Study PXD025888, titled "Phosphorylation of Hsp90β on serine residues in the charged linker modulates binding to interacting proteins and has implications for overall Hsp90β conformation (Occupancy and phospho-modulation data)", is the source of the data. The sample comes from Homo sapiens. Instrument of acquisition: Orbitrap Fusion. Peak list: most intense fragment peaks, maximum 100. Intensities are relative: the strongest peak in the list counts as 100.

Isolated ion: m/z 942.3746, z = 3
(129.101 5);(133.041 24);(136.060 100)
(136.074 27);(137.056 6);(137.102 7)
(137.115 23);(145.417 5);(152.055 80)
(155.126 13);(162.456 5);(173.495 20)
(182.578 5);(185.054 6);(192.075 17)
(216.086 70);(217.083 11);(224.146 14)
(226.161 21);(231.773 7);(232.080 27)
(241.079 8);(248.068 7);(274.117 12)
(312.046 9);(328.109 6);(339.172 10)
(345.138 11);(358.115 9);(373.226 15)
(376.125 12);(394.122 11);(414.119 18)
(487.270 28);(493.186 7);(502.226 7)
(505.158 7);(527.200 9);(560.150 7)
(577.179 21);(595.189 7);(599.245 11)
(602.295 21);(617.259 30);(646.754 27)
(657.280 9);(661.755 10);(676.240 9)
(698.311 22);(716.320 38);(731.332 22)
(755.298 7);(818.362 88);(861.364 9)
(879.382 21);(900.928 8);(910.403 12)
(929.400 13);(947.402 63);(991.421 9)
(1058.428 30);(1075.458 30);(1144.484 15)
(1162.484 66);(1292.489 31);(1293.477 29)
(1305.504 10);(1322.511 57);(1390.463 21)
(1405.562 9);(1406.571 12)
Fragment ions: y7 818.362 | y10 1162.484 | y8 947.402 | y11 1322.511 | b6 716.320 | b11-H3PO4 1292.489 | y9 1075.458 | b5 617.259 | y9-NH3 1058.428 | b11-H3PO4 13C 1293.477 | y4 487.270 | b11-H3PO4^2 646.754 | Y immonium 136.074 | C(cam) immonium 133.041 | y1-H2O 137.115 | b6-H2O 698.311 | y6 731.332 | y5 602.295 | b11 1390.463 | b7 879.382 | y2 226.161 | y3 373.226 | y10-H2O 1144.484 | b2 224.146 | y8-H2O 929.400 | y1 155.126 | int IC[+57.0215] 274.117 | int C[+57.0215]SQ 376.125 | b12-H3PO4 13C 1406.571 | b5-H2O 599.245 | int DYD 394.122 | int SQE 345.138 | y11-NH3 1305.504 | y11^2 661.755 | b3 339.172 | b12-H3PO4 1405.562 | int C[+57.0215]SQ-H2O 358.115 | b7-H2O 861.364 | b4 502.226 | int DYDV 493.186 | int C[+57.0215]S 248.068 | int C[+57.0215]SQE 505.158
Rank 1: SK[+8.0142]DYDVYS[+79.9663]DNDIC[+57.0215]SQESEDNFAK[+8.0142] - very strong, 99%
Mods: a heavy SILAC label on K2, phosphorylation on S8, carbamidomethylation on C13 and a heavy SILAC label on K23
Formula: C101[13C]12H166N25[15N]4O51PS
Calculated monoisotopic mass: 2824.1030 Da
Explained intensity: 65%
Protein's organism: Homo sapiens
Neutral mass: 2824.102 Da